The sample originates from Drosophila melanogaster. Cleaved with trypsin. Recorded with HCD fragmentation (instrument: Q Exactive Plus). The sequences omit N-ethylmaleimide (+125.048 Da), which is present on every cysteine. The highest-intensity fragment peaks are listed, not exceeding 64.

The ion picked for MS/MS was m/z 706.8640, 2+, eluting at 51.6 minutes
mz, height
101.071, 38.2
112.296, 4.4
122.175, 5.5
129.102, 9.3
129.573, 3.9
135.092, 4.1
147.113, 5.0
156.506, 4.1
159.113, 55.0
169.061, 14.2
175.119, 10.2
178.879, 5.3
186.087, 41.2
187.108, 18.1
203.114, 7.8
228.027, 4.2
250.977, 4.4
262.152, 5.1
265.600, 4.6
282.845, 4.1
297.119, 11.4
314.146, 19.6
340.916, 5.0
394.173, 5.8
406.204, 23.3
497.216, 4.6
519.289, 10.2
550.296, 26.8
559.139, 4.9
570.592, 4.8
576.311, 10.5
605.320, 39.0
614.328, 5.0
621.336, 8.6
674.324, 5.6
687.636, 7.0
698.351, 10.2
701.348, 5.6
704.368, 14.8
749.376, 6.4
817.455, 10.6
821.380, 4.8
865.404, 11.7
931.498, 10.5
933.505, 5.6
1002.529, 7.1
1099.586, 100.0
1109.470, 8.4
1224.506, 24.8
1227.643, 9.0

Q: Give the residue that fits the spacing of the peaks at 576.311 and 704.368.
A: For a gap of 128.057, the match is glutamine (Q), with residue mass 128.059.

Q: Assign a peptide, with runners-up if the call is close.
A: GQQPANLQNSTVR
Confidence in the match: near certain, 99%

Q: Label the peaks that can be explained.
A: 175.119 -> y1+, 576.311 -> y5+, 704.368 -> y6+, 817.455 -> y7+, 931.498 -> y8+, 1002.529 -> y9+, 1099.586 -> y10+, 550.296 -> y10++, 1227.643 -> y11+, 614.328 -> y11++, 186.087 -> b2+, 314.146 -> b3+, 605.320 -> y11-H2O++, 169.061 -> b2-NH3+, 297.119 -> b3-NH3+, 394.173 -> b4-NH3+, 698.351 -> parent-NH3++, 101.071 -> Imm-Q

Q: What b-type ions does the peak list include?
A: b2 and b3.

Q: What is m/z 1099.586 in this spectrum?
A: m/z 1099.586 is identified as y10+, representing the last 10 residues (PANLQNSTVR), charge 1+.

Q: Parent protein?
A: Tumor-supressor protein (l(3)mbt, O76931), residues 670 to 682.